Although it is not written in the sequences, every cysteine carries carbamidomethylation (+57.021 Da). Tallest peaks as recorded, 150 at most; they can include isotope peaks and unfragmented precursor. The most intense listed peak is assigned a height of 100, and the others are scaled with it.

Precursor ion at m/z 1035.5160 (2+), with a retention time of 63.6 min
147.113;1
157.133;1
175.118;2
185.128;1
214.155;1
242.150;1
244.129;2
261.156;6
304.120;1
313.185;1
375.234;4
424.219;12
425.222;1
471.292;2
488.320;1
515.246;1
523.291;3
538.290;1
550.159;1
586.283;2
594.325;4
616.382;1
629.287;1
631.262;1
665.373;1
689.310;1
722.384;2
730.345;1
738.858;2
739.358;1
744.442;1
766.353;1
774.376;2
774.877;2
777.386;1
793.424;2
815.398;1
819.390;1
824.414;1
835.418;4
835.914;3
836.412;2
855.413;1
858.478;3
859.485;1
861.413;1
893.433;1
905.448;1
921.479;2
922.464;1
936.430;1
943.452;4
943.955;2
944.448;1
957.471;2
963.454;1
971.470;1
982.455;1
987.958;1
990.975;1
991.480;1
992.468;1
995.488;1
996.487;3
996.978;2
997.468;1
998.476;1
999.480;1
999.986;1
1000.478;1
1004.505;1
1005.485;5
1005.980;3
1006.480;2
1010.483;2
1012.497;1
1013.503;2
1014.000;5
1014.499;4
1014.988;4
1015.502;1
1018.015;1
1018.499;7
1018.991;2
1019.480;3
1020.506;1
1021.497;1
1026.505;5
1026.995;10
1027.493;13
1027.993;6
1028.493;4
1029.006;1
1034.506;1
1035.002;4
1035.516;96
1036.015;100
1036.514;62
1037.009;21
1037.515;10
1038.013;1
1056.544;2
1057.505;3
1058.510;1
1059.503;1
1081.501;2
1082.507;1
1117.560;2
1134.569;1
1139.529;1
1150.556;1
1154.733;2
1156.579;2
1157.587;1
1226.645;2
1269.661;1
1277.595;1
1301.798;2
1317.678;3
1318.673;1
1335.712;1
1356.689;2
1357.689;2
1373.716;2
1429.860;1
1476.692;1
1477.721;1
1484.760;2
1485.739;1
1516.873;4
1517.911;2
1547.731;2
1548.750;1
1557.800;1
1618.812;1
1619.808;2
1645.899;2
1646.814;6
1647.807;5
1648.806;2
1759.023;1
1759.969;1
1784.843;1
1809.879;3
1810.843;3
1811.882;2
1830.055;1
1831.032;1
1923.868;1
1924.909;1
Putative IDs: no peptide assigned

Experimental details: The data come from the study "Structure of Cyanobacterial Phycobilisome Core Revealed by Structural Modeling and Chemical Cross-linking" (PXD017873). Sample species: Synechocystis sp. PCC 6803 substr. GT-S. Conditions of this sample: treatment: BS3 chemical cross-linking. For digestion, trypsin was used. The peptides were measured on Q Exactive HF.